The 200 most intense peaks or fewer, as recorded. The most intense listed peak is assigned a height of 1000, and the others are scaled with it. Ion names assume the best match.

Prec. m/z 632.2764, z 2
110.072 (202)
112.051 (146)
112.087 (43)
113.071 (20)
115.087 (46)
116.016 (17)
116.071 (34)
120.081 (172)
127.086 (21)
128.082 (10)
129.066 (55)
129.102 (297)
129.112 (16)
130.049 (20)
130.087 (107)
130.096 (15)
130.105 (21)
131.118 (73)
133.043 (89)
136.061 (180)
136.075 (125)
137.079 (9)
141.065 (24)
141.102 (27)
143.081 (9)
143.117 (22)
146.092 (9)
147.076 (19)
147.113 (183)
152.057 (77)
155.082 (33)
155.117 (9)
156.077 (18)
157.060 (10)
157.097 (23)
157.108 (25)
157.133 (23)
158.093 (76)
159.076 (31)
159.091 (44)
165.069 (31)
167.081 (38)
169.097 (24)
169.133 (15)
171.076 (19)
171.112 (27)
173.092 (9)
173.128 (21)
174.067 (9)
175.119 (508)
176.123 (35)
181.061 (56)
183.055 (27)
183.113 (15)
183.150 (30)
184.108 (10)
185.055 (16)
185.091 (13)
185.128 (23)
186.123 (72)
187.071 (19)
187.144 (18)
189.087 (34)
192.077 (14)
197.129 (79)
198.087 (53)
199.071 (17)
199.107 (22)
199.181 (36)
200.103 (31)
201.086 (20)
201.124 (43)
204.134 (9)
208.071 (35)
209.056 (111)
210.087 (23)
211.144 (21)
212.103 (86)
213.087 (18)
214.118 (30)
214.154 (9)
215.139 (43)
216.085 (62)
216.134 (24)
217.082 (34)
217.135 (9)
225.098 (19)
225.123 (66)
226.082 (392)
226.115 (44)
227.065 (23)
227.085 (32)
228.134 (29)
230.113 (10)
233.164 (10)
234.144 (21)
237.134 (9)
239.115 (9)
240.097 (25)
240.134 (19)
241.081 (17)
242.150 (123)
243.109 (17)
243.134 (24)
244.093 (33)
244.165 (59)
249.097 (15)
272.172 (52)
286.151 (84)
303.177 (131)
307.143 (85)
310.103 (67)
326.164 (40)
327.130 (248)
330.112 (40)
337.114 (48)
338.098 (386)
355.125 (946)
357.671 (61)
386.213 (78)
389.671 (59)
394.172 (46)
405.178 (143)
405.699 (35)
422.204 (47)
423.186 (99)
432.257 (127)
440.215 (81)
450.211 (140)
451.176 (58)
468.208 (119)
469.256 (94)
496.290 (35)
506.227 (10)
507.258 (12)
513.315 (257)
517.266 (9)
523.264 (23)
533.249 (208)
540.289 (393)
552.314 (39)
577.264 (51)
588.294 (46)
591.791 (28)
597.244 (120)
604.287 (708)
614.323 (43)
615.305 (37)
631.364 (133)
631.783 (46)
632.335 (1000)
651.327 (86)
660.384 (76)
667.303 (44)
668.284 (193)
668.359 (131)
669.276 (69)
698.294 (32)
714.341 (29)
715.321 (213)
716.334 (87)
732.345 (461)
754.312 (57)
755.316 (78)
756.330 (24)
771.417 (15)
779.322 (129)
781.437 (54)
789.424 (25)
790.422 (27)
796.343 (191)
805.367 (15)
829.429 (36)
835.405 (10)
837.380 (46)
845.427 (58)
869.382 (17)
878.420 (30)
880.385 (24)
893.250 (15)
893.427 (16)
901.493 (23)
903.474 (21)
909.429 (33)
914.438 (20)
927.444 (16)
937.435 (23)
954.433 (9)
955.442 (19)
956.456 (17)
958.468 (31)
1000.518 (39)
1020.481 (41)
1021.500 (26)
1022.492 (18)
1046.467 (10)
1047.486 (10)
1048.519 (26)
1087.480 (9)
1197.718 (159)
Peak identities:
175.119 → y1
303.177 → y2
450.211 → y3
597.244 → y4
668.284 → y5
796.343 → y6
909.429 → y7
226.082 → b2
355.125 → b3
468.208 → b4
667.303 → b6
157.108 → y1-H2O
158.093 → y1-NH3
286.151 → y2-NH3
386.213 → y3-CH4SO
533.249 → y4-CH4SO
604.287 → y5-CH4SO
732.345 → y6-CH4SO
779.322 → y6-NH3
845.427 → y7-CH4SO
208.071 → b2-H2O
209.056 → b2-NH3
337.114 → b3-H2O
338.098 → b3-NH3
198.087 → a2
327.130 → a3
440.215 → a4
112.087 → immonium R-NH3
129.112 → immonium R
176.123 → y1+i
227.085 → b2+i
Interpretation: [-17.0265]-QNELQAM[+15.9949]M[+15.9949]QR (near certain)
Elemental formula: C49H82N16O19S2
Theoretical neutral mass: 1262.5384 Da
Mass error: -0.1 ppm
Share of listed intensity explained: 39%
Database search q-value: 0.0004
Stretches of unproven order: Q1-N2

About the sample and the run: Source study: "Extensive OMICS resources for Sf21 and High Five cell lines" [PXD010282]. Organisms in this study: Spodoptera frugiperda and Trichoplusia ni. Recorded for this sample: strain: Sf21; material: cells; extract: tryptic peptides, high pH reversed-phase prefractionated; method: MaxQuant Andromeda peak list, HCD FTMS. The proteins had been digested by trypsin. Fragment peaks have been charge-reduced to 1+ wherever their charge could be determined.